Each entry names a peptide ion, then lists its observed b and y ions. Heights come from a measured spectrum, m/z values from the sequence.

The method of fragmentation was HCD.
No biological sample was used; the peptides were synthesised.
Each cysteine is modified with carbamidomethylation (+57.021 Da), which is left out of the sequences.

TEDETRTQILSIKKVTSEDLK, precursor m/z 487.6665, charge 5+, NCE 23
147.113   0.273 "y1"; 231.098   0.636 "b2";
260.197   1.000 "y2"; 454.273   0.091 "y12^3";
460.258   0.182 "y8^2"; 481.215   0.091 "b8^2";
524.306   0.091 "y9^2"; 537.757   0.091 "b9^2";
624.364   0.636 "y11^2"; 654.053   0.182 "y17^3";
680.906   0.273 "y12^2"

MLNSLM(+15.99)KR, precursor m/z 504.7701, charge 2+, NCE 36
175.119   0.458 "y1"; 245.132   0.375 "b2";
303.214   0.146 "y2"; 325.686   0.083 "y5^2";
359.175   0.042 "b3"; 382.708   0.229 "y6^2";
439.250   0.208 "y7^2"; 450.249   0.167 "y3";
563.333   0.167 "y4"; 650.365   0.417 "y5";
764.408   1.000 "y6"; 877.492   0.188 "y7"

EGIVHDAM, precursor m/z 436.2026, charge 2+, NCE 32
150.058   1.000 "y1"; 187.071   0.103 "b2";
221.095   0.052 "y2"; 237.094   0.034 "y4^2";
300.155   0.034 "b3"; 473.181   0.414 "y4";
536.283   0.052 "b5"; 572.250   0.276 "y5";
651.310   0.052 "b6"; 685.334   0.052 "y6";
722.347   0.034 "b7"; 742.355   0.086 "y7"

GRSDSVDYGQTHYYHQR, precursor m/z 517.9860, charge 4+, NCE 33
175.119   0.180 "y1"; 214.130   0.020 "b2";
252.114   0.050 "b5^2"; 301.648   0.020 "b6^2";
303.178   0.100 "y2"; 378.181   0.020 "y8^3";
383.685   0.020 "y5^2"; 416.189   0.270 "b4";
440.236   0.170 "y3"; 451.543   0.060 "y10^3";
452.215   0.190 "y6^2"; 502.738   0.160 "y7^2";
503.221   1.000 "b5"; 566.768   0.070 "y8^2";
595.279   0.900 "y9^2"; 602.289   0.250 "b6";
603.300   0.290 "y4"; 676.810   0.530 "y10^2";
717.316   0.510 "b7"; 734.324   0.760 "y11^2";
766.363   0.330 "y5"; 880.380   0.020 "b8";
903.422   0.170 "y6"; 937.401   0.030 "b9";
1004.470   0.120 "y7"